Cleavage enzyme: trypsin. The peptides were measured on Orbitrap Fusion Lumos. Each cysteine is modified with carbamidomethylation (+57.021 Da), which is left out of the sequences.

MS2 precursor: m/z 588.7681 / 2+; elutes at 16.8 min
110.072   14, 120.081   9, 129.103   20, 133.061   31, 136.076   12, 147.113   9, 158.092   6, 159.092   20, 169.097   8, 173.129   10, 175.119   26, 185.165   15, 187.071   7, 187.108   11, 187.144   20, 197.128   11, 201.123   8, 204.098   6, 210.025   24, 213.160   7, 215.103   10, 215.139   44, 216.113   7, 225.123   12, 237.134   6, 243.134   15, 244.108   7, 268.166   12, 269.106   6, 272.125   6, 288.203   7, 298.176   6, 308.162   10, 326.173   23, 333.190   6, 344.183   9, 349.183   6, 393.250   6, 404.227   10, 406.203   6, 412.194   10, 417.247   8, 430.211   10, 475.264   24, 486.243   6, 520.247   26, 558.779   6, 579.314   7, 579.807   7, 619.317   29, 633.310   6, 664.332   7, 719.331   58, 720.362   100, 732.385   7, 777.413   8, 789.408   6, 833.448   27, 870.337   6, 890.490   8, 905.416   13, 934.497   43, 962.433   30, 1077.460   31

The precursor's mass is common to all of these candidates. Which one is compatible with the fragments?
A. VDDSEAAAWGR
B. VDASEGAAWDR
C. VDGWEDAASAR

C = VDGWEDAASAR. Totals of matched b and y ions: 4 for A, 4 for B and 10 for C.

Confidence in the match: very high
Peak labels: y1-NH3 = 158.09; Imm-W = 159.09; y1 = 175.12; a2 = 187.11; b2 = 215.10; b3 = 272.13; y3 = 333.19; y4 = 404.23; y5 = 475.26; y7 = 719.33; y8 = 905.42; y9 = 962.43; y10 = 1077.46